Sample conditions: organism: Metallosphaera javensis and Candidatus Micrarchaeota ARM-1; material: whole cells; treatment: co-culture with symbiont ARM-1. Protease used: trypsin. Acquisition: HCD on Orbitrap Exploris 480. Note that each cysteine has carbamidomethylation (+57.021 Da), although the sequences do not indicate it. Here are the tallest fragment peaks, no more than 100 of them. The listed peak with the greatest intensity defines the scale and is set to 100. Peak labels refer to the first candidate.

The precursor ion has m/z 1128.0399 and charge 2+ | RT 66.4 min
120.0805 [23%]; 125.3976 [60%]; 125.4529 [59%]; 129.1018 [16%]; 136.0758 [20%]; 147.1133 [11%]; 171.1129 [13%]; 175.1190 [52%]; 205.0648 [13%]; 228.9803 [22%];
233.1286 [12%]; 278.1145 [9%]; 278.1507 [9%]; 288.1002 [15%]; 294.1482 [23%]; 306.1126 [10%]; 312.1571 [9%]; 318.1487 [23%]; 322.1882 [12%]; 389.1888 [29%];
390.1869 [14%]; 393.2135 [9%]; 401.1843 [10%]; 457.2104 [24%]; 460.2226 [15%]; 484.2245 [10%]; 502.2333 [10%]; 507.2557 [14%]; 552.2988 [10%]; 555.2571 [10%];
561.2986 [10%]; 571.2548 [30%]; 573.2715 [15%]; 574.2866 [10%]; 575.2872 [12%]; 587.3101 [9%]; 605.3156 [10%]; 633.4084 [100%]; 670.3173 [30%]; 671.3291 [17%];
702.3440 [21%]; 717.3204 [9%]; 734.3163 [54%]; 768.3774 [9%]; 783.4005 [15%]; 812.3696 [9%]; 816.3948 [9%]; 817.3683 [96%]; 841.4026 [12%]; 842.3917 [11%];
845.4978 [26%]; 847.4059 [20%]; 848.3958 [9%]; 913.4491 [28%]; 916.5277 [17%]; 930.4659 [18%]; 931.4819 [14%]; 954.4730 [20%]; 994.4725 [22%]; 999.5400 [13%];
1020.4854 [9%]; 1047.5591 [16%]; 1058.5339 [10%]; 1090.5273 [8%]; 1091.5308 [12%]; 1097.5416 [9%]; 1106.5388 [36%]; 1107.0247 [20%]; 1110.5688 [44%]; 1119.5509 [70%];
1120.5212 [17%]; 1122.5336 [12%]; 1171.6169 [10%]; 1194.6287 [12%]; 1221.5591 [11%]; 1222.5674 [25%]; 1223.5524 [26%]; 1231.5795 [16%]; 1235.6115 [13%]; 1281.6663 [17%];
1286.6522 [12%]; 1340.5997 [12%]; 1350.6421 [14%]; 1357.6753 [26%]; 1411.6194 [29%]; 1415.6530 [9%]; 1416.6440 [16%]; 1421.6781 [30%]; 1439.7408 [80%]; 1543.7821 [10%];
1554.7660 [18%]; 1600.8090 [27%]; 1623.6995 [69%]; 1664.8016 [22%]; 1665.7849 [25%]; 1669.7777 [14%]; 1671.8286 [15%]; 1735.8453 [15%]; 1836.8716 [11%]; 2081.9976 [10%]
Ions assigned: 147.1133: y1 +K; 294.1482: y2 +M[+15.9949]; 457.2104: y3 +Y; 571.2548: y4 +N; 734.3163: y5 +Y; 847.4059: y6 +I; 994.4725: y7 +F; 1122.5336: y8 +Q; 1235.6115: y9 +L; 1350.6421: y10 +D; 1421.6781: y11 +A; 1664.8016: y14 +GSV; 1735.8453: y15 +A; 1836.8716: y16 +T; 171.1129: b2 +IG; 318.1487: b3 +M[+15.9949]; 129.1018: y1-H2O; 393.2135: y3-CH4SO; 507.2557: y4-CH4SO; 670.3173: y5-CH4SO; 783.4005: y6-CH4SO; 1058.5339: y8-CH4SO; 1171.6169: y9-CH4SO; 1286.6522: y10-CH4SO; 1357.6753: y11-CH4SO; 702.3440: y11-H2O 2+; 1543.7821: y13-CH4SO; 1600.8090: y14-CH4SO; 401.1843: b4-H2O; 502.2333: b5-H2O; 573.2715: b6-H2O; 717.3204: b8-H2O; 816.3948: b9-H2O; 288.1002: internal-GM[+15.9949]T-H2O; 306.1126: internal-GM[+15.9949]T; 120.0805: imm. F; 136.0758: imm. Y
Matches:
1) IGM[+15.9949]TTAGSVADLQFIYNYM[+15.9949]K (firm, 99%)
Modified residues: oxidation on M3 and oxidation on M19; Elemental formula: C100H155N23O32S2; Monoisotopic mass: 2254.0650 Da; Error: +0.1 ppm; Matched intensity: 31%; Cleavages seen: 16 of 19; Neutral mass: 2254.065 Da; Residues the ladder does not order: I1-G2, G7-V9